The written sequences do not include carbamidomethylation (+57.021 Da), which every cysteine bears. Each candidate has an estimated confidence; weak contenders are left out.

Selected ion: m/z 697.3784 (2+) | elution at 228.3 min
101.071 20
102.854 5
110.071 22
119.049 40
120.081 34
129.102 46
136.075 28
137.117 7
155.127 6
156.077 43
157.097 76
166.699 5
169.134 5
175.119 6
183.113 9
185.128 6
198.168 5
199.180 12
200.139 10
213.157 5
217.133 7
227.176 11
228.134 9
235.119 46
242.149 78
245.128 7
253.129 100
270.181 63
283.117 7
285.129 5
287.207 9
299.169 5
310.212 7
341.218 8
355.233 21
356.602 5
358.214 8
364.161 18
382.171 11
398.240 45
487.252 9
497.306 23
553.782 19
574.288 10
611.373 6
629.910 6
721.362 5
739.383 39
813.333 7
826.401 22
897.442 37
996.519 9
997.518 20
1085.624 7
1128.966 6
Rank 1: [Carbamyl]-LLQVASPFLEPH
ID confidence: 99%
Runners-up: none
Chemical formula: C65H100N16O18
Error: +1.5 ppm
Share of listed intensity explained: 76%
From protein: Nuclear pore complex protein Nup155 (NUP155, O75694)
Position in protein: 1052-1063
Organism: Homo sapiens
Order not fixed by the main ion series: P7-L9
Identified fragments: 101.071: Imm-Q | 110.071: Imm-H | 120.081: Imm-F | 129.102: a1+ | 156.077: y1+ | 157.097: b1+ | 200.139: int QV-CO | 217.133: int PF-CO | 228.134: int QV | 235.119: y2-H2O+ | 242.149: int LQ | 245.128: int PF | 253.129: y2+ | 270.181: b2+ | 299.169: int QVA | 341.218: int LQV | 358.214: int PFL | 364.161: y3-H2O+ | 382.171: y3+ | 398.240: b3+ | 487.252: int PFLE | 497.306: b4+ | 553.782: y10-H2O++ | 721.362: y6-H2O+ | 739.383: y6+ | 826.401: y7+ | 897.442: y8+ | 996.519: y9+

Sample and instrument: The origin of the sample is Homo sapiens. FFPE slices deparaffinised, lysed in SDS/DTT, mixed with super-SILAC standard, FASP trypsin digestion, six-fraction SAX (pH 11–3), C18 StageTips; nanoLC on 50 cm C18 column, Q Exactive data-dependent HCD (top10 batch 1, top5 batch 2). Experimental condition: material: formalin-fixed paraffin-embedded tumor tissue; clinical group: diffuse large B-cell lymphoma; mixed: patient tumor and super-SILAC cell line standard; extract: tryptic peptides, strong anion exchange fractionation. Ions fragmented via HCD.